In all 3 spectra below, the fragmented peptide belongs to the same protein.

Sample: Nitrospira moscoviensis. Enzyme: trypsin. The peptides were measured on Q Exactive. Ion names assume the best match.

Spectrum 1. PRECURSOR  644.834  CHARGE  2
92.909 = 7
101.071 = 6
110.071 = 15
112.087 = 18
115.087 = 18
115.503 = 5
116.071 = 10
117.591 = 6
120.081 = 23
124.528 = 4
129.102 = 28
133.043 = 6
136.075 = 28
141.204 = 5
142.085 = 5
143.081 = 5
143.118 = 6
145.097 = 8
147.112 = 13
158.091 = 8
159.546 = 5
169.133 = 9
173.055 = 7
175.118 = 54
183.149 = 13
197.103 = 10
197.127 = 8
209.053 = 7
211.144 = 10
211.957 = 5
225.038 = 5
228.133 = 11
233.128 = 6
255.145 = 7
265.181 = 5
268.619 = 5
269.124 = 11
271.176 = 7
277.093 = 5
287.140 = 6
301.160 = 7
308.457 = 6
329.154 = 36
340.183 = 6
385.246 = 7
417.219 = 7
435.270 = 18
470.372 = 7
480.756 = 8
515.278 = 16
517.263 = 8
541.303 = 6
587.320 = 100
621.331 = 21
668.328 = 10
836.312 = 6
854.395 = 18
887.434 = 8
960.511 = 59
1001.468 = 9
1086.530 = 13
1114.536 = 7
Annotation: 112.087 imm. R-NH3, 120.081 imm. F, 158.091 y1-NH3, 173.055 b2, 175.118 y1, 183.149 internal-PL-CO, 211.144 internal-PL, 271.176 y2-NH3, 301.160 a3, 329.154 b3, 340.183 internal-PLE, 435.270 y3, 480.756 y8²⁺, 587.320 y10²⁺, 621.331 y5, 668.328 b6, 854.395 b8, 960.511 y8, 1001.468 b9, 1114.536 b10
Match: DGRPLEGEFLR
Match confidence: high, 99%

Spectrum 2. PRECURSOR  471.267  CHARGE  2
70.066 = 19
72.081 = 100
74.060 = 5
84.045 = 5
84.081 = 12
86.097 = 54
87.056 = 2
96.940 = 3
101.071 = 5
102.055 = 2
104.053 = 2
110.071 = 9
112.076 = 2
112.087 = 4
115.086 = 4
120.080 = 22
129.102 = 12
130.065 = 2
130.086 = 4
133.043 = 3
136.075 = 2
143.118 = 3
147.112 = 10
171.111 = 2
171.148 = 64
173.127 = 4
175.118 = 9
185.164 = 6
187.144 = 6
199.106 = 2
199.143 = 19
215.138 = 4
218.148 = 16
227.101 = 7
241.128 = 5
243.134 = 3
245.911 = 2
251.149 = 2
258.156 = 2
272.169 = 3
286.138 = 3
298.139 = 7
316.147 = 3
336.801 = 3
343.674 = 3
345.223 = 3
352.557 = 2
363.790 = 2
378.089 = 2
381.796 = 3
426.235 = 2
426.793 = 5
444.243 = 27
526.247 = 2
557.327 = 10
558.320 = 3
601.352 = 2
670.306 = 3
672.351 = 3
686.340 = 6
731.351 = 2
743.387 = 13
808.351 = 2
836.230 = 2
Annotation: 70.066 imm. P, 72.081 imm. V, 84.045 imm. E-H2O, 84.081 imm. K-NH3, 86.097 imm. L/I, 102.055 imm. E, 129.102 y1-H2O, 130.086 y1-NH3, 143.118 internal-VA-CO, 147.112 y1, 171.111 internal-VA, 171.148 a2, 199.106 internal-PE-CO, 199.143 b2, 218.148 y2, 227.101 internal-PE, 286.138 internal-VAD, 298.139 internal-PEA, 426.235 y4-H2O, 444.243 y4, 557.327 y5, 672.351 y6, 743.387 y7
Match: VVADLPEAK
Match confidence: high, 99%

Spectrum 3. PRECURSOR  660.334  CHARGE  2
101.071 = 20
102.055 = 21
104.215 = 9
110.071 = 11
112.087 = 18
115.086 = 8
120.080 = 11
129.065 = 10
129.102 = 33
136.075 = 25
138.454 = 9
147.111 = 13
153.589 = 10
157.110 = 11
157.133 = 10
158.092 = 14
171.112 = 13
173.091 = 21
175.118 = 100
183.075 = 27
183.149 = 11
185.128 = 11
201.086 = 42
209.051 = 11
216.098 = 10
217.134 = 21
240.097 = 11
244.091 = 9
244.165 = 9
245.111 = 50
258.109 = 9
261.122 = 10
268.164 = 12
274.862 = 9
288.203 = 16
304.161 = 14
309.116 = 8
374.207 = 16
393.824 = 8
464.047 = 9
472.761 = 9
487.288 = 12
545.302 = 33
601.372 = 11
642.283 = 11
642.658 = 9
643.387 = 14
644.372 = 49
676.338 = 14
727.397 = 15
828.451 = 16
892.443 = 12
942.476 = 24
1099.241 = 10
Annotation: 101.071 imm. Q, 102.055 a1, 112.087 imm. R-NH3, 158.092 y1-NH3, 173.091 a2, 175.118 y1, 183.075 b2-H2O, 201.086 b2, 288.203 y2, 545.302 y4, 644.372 y5, 828.451 y7-CH4SO, 892.443 y7
Match: EAINTM(+15.99)VEQLR
Match confidence: high, 99%

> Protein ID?
histidine kinase (NITMOv2_2703, A0A0K2GE31).